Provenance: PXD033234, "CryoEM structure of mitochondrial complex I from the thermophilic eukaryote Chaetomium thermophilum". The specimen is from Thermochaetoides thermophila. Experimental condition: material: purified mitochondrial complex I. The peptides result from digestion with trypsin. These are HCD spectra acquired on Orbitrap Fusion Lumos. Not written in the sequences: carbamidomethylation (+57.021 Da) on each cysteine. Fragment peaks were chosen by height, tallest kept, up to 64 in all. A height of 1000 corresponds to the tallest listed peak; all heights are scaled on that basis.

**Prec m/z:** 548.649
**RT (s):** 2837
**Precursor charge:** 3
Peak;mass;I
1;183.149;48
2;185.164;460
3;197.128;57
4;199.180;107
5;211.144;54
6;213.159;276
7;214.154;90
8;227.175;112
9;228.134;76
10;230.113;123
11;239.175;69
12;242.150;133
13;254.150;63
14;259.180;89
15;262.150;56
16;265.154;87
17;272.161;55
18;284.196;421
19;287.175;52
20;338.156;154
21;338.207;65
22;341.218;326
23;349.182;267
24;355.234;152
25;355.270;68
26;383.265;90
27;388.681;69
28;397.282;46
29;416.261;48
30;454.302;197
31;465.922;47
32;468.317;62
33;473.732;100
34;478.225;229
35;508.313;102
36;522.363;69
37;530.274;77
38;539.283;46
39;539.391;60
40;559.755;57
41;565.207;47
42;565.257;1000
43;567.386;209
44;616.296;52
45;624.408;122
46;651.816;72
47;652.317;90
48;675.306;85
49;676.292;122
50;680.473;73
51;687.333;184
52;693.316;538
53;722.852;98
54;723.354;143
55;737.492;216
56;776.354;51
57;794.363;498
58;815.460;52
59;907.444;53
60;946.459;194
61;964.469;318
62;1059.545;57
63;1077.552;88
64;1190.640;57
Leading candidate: LVQLLIGLTQSESSR 0.99
Formula: C71H126N20O24
Calculated monoisotopic mass: 1642.9254 Da
Source protein: Vacuolar protein 8 (CTHT_0028960, G0S7V6)
Location: 254-268
Peak annotations: a2 185.164 | internal-LL-CO 199.180 | b2 213.159 | internal-QL-CO 214.154 | internal-LL 227.175 | internal-VQ 228.134 | internal-TQ 230.113 | internal-QL 242.150 | internal-GLT-H2O 254.150 | y2 262.150 | internal-GLT 272.161 | internal-LIG 284.196 | y6-H2O++ 338.156 | b3 341.218 | y3 349.182 | internal-QLL 355.234 | y7-H2O++ 388.681 | internal-LLIG 397.282 | b4 454.302 | internal-QLLI 468.317 | y9-H2O++ 473.732 | y4 478.225 | y10-H2O++ 530.274 | y10++ 539.283 | a5 539.391 | y5 565.257 | b5 567.386 | y6-H2O 675.306 | y6-NH3 676.292 | b6 680.473 | y6 693.316 | b7 737.492 | y7-H2O 776.354 | y7 794.363 | y8 907.444 | y9-H2O 946.459 | y9 964.469 | y10-H2O 1059.545 | y10 1077.552 | y11 1190.640